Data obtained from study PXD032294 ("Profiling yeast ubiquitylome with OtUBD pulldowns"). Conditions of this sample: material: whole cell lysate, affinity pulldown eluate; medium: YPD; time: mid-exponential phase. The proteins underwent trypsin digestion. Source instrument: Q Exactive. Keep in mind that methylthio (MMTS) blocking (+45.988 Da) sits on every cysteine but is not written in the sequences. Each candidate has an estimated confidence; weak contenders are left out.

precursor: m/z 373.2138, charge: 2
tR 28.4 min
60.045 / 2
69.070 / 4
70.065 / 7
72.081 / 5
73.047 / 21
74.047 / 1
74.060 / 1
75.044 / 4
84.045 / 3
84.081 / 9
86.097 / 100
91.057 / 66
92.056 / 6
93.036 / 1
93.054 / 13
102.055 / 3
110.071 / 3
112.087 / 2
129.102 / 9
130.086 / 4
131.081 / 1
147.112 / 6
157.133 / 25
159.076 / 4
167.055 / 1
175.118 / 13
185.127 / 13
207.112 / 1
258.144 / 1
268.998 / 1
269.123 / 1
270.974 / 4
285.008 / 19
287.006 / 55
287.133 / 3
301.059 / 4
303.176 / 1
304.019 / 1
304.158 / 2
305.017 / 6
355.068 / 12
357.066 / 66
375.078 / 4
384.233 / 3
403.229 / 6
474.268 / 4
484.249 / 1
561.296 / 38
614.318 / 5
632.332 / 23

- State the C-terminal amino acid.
  Arginine, symbol R.

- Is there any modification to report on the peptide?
  No, none to report.

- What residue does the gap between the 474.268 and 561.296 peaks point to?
  The two peaks differ by 87.028; this matches serine (S), residue mass 87.032.

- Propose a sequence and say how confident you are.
  IASAVER, 0.99

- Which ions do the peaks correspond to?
  60.05 [imm S], 72.08 [imm V], 84.05 [imm E-H2O], 86.10 [imm L/I], 102.06 [imm E], 112.09 [imm R-NH3], 131.08 [internal AS-CO], 157.13 [a2], 159.08 [internal AS], 175.12 [y1], 185.13 [b2], 258.14 [internal SAV], 287.13 [y2-NH3], 304.16 [y2], 403.23 [y3], 474.27 [y4], 561.30 [y5], 614.32 [y6-H2O], 632.33 [y6]

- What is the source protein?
  Transcriptional regulator URE2 (URE2, P23202), residues 241 to 247.

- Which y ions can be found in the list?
  y1, y2, y3, y4, y5 and y6.

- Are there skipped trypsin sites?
  No missed cleavages.